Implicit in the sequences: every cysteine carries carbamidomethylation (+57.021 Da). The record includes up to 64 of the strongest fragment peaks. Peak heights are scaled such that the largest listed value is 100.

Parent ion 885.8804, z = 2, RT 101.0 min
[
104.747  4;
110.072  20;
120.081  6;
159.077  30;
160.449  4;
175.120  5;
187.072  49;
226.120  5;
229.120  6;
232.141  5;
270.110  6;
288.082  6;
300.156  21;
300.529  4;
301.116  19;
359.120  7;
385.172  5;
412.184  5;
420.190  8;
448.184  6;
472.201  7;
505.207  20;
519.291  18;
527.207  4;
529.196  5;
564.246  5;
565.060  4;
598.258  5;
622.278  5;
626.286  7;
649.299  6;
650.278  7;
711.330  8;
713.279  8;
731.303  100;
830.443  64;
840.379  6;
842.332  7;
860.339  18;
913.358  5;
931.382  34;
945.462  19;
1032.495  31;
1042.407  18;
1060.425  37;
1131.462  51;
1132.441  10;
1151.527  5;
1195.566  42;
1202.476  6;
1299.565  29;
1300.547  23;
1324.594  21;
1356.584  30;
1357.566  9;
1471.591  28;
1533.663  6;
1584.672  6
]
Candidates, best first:
* DALDGPAAEAEPEHSFD (0.99)
Matched intensity: 61%
Cleavages seen: 11 of 16
Protein: Plectin (PLEC, Q15149)
Position in protein: 2768-2784
Taxon: Homo sapiens
Neutral mass: 1769.746 Da
Explained peaks:
| m/z | ion |
|---|---|
| 505.207 | y4 |
| 731.303 | y6 |
| 860.339 | y7 |
| 931.382 | y8 |
| 1060.425 | y9 |
| 1131.462 | y10 |
| 1202.476 | y11 |
| 1299.565 | y12 |
| 650.278 | y12^2 |
| 1356.584 | y13 |
| 1471.591 | y14 |
| 1584.672 | y15 |
| 187.072 | b2 |
| 300.156 | b3 |
| 472.201 | b5 |
| 711.330 | b8 |
| 840.379 | b9 |
| 713.279 | y6-H2O |
| 842.332 | y7-H2O |
| 913.358 | y8-H2O |
| 1042.407 | y9-H2O |
| 622.278 | b7-H2O |
| 159.077 | a2 |
| 226.120 | int. GPA |
| 229.120 | int. LD |
| 270.110 | int. DGP |
| 110.072 | immonium H |
| 120.081 | immonium F |

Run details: Sample from Homo sapiens. Fragment ions were generated by HCD.